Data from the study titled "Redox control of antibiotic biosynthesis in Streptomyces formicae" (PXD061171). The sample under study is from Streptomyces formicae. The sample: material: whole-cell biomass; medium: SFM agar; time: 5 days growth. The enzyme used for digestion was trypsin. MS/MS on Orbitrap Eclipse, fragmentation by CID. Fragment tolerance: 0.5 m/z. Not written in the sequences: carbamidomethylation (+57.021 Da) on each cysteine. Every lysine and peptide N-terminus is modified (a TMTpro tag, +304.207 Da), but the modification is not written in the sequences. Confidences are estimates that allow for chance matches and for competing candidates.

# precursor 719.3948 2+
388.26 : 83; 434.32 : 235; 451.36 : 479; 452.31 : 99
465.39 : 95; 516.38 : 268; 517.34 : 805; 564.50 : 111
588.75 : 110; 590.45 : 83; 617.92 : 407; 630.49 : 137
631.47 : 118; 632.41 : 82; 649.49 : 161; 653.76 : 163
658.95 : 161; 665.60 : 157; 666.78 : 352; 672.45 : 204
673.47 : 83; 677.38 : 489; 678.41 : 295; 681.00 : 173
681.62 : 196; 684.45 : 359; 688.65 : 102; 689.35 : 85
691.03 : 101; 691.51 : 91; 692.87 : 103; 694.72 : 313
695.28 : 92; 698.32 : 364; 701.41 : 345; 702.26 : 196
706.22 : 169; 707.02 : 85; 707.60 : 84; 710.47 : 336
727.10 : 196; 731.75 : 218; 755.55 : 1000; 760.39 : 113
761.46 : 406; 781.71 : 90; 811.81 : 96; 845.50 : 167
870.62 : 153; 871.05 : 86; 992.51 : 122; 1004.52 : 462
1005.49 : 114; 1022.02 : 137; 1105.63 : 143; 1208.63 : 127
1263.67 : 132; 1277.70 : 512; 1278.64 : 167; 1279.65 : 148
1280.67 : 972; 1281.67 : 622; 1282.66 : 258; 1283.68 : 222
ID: EGWPAFLSAR
Reliability: leaning
Precursor neutral mass: 1436.775 Da
What each peak is: 434.32 [b_1+] | 649.49 [a_3+] | 677.38 [b_3+] | 710.47 [p-H2O++] | 761.46 [y_7+] | 845.50 [b_5+] | 992.51 [b_6+] | 1004.52 [y_9+] | 1005.49 [y_9+ 13C] | 1105.63 [b_7+] | 1263.67 [b_9+]